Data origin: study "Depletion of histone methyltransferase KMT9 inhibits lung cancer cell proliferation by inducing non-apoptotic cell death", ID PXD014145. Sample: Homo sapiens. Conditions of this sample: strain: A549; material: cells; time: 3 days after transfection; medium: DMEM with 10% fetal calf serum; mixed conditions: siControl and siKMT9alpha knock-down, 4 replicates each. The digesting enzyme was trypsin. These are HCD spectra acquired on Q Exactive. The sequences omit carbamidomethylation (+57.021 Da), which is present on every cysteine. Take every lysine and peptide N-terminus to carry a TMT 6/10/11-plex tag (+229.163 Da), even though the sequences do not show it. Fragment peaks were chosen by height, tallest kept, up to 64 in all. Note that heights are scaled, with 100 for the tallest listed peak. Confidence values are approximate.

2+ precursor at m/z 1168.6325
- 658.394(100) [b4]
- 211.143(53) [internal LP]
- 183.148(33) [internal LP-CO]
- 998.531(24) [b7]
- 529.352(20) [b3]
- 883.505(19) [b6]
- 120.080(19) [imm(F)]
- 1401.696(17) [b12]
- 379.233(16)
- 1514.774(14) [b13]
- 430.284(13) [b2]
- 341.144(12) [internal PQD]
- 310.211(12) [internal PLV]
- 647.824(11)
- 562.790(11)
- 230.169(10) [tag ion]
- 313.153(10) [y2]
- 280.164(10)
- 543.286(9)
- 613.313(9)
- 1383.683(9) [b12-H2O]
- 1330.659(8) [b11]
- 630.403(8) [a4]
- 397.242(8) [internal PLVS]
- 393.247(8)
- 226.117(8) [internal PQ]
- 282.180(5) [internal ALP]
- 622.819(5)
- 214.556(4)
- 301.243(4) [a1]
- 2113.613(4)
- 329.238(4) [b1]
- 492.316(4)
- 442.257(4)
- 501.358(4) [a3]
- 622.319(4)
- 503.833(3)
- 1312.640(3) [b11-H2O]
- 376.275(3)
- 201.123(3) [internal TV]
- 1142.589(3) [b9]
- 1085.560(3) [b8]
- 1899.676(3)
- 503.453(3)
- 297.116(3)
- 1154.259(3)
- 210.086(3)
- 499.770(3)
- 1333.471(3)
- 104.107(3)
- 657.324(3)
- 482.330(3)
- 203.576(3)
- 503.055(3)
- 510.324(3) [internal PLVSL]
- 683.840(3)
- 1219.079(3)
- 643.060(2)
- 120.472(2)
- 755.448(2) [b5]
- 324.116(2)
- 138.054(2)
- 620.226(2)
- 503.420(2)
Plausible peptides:
- VTVEPQDSGTSALPLVSLFF [near certain]
Modifications: only the fixed ones
Elemental formula: C105[13C]4H171N22[15N]O33
Mass error: -0.4 ppm
Matched intensity: 73%
Bond coverage: 13 of 19
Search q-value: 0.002
From protein: Mannosyl-oligosaccharide glucosidase (MOGS, Q13724)
Position in protein: 188-207
Protein's organism: Homo sapiens
Measured neutral mass: 2335.250 Da
Termini: one end was not made by the enzyme